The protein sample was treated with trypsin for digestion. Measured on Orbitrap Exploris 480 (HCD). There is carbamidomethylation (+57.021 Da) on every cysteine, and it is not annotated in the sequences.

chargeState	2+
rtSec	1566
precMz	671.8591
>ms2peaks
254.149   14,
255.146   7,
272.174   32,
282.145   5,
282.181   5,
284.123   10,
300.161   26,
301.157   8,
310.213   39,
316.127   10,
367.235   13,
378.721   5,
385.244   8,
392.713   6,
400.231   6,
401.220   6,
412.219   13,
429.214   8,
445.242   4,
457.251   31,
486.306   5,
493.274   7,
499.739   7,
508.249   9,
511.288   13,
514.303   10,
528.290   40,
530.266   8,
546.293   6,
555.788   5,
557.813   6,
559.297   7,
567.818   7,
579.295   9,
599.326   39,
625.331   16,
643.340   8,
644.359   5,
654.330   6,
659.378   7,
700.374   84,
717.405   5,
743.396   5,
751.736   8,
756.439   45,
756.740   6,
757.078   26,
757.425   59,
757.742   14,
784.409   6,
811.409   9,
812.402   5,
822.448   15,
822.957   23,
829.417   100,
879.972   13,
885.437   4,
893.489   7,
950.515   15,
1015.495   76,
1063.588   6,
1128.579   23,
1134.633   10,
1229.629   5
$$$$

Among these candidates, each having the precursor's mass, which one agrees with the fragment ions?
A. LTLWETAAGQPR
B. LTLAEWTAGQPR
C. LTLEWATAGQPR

(A)

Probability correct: 99%
Fragment annotation:
255.146 y2-17
272.174 y2
310.213 b3-18
316.127 int WE
400.231 y3
401.220 int TLW
429.214 int LWE
457.251 y4
486.306 a4
499.739 y9-17^2
508.249 y9^2
514.303 b4
528.290 y5
555.788 y10-18^2
599.326 y6
625.331 b5-18
643.340 b5
700.374 y7
811.409 y8-18
829.417 y8
1015.495 y9
1128.579 y10
1229.629 y11
Probably co-isolated: ELGIPADKVNPNGGAIALGHPLGVSGAR (4+, m/z 670.87): y8 756.439, y9 893.489, y10 950.515, y12 1134.633